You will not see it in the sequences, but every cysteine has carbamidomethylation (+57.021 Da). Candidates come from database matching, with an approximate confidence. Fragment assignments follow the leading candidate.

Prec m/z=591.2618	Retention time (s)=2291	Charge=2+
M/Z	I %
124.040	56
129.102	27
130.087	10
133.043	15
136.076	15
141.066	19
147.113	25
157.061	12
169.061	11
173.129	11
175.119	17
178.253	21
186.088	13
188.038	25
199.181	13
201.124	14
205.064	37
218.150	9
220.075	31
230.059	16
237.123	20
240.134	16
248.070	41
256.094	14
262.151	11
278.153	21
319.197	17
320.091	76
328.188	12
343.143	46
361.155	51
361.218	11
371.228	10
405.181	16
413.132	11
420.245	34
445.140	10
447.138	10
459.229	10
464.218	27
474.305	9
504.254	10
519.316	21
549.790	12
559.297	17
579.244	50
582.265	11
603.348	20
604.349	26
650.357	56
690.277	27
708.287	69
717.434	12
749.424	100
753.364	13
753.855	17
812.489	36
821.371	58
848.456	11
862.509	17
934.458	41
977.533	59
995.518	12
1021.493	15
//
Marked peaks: y1-H2O 129.102, y1-NH3 130.087, a1 133.043, y1 147.113, a2 220.075, b2-H2O 230.059, b2 248.070, y2 278.153, b3-H2O 343.143, b3 361.155, y4 464.218, y5 579.244, y6-H2O 690.277, y6 708.287, y7 821.371, y8 934.458, y9 1021.493
Possible sequences:
1) CSLIEN[Deamidated]GEMK, almost certain
PTMs: deamidation on N6 | Molecular formula: C47H80N12O19S2 | Theoretical neutral mass: 1180.5104 Da | Precursor error: -1.2 ppm | Explained intensity: 36% | Bond coverage: 8 of 9 | Observed mass: 1180.509 Da

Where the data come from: Sample origin: Moorella thermoacetica ATCC 39073. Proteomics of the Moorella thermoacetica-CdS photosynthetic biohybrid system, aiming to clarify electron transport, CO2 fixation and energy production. Conditions of this sample: strain: ATCC 39073. Enzymatic digestion was performed using trypsin. The fragmentation method was HCD, and the measurements were made on Orbitrap Fusion Lumos.